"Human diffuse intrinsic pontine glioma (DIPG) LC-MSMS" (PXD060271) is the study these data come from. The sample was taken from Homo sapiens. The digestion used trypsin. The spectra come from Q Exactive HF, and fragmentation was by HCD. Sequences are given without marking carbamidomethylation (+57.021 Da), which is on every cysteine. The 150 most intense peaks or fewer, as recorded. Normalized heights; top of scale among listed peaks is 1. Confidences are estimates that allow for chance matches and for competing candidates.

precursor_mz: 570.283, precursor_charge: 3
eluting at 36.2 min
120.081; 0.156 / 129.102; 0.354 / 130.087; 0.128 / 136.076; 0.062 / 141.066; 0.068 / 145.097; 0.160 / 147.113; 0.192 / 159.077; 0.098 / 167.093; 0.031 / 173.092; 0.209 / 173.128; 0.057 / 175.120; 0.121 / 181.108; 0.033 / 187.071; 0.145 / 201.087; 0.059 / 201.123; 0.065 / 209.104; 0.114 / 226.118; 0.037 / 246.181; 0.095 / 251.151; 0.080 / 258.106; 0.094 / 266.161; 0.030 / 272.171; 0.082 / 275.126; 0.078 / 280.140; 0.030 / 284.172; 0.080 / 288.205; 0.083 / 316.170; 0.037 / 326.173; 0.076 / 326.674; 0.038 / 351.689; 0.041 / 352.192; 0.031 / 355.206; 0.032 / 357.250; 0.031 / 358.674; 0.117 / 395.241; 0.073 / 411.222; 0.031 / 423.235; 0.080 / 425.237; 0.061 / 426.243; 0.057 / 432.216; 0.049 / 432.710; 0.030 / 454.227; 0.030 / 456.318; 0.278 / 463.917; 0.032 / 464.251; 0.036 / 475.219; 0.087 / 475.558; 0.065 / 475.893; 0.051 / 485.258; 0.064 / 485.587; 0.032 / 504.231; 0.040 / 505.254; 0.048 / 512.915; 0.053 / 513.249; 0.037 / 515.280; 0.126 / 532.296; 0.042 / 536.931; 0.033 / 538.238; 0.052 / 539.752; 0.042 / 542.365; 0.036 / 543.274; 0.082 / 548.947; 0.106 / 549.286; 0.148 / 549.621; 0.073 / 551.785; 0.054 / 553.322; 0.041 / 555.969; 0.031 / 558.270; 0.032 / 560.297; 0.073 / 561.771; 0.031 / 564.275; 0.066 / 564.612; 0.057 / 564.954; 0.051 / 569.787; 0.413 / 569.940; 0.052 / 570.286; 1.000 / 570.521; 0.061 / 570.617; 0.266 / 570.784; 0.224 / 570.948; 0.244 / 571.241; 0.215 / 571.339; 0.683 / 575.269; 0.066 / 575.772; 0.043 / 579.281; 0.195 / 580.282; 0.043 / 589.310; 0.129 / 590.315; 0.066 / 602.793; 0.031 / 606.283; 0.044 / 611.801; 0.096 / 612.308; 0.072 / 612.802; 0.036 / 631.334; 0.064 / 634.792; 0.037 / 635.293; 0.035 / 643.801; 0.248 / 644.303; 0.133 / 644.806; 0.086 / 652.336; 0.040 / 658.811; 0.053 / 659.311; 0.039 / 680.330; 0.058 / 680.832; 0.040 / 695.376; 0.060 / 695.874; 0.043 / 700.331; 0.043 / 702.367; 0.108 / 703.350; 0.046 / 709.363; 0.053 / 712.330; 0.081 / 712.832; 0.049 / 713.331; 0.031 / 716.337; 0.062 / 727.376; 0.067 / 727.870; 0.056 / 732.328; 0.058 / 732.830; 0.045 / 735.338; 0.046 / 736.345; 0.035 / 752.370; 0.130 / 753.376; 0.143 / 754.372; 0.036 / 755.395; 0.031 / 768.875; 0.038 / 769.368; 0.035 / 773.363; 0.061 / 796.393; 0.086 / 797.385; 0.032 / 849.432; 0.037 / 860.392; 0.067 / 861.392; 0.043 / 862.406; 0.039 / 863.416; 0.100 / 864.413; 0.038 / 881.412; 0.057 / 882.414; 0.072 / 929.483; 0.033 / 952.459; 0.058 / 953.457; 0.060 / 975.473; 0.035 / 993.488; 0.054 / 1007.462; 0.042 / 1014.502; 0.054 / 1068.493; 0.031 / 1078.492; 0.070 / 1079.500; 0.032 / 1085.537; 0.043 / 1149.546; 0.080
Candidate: TALHHAAFSGHGEM(+15.99)VK (prob. 0.99)
Explained intensity: 42% | Backbone bonds with an ion: 13 of 15 | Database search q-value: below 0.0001 | Protein: Serine/threonine-protein phosphatase 6 regulatory ankyrin repeat subunit A (ANKRD28, O15084) | Organism: Homo sapiens | Order not fixed by the main ion series: T1-A2, G12-E13
Explained peaks: imm(F) at 120.081; y1-H2O at 129.102; y1-NH3 at 130.087; a2 at 145.097; y1 at 147.113; b2 at 173.092; y2 at 246.181; internal HAA at 280.140; b6 2+ at 316.170; y6-CH4SO 2+ at 326.674; b7 2+ at 351.689; b7 2+ iso1 at 352.192; y6 2+ at 358.674; a4 at 395.241; b4 at 423.235; y13 3+ at 475.219; y13 3+ iso1 at 475.558; y13 3+ iso2 at 475.893; y9 2+ at 504.231; y14 3+ at 512.915; y14 3+ iso1 at 513.249; y5-CH4SO at 515.280; a5 at 532.296; y10 2+ at 539.752; y11-CH4SO 2+ at 543.274; parent-CH4SO 3+ at 548.947; parent-CH4SO 3+ iso1 at 549.286; parent-CH4SO 3+ iso2 at 549.621; b5 at 560.297; parent-H2O 3+ at 564.275; parent-H2O 3+ iso1 at 564.612; y11 2+ at 575.269; y11 2+ iso1 at 575.772; y5 at 579.281; y5 iso1 at 580.282; y12-CH4SO 2+ at 611.801; y12-CH4SO 2+ iso1 at 612.308; b6 at 631.334; y12-H2O 2+ at 634.792; y12-H2O 2+ iso1 at 635.293; y12 2+ at 643.801; y12 2+ iso1 at 644.303; y12 2+ iso2 at 644.806; b13 2+ at 658.811; b13 2+ iso1 at 659.311; y13-CH4SO 2+ at 680.330; y13-CH4SO 2+ iso1 at 680.832; b7 at 702.367; y7-CH4SO at 709.363; y13 2+ at 712.330; y13 2+ iso1 at 712.832; y13 2+ iso2 at 713.331; y6 at 716.337; b14 2+ at 732.328; b14 2+ iso1 at 732.830; y14 2+ at 768.875; y7 at 773.363; y8-CH4SO at 796.393; b8 at 849.432; y8 at 860.392; y8 iso1 at 861.392; b10-H2O at 975.473; b10 at 993.488; y9 at 1007.462; y10-CH4SO at 1014.502; y10 at 1078.492; y10 iso1 at 1079.500; y11-CH4SO at 1085.537; y11 at 1149.546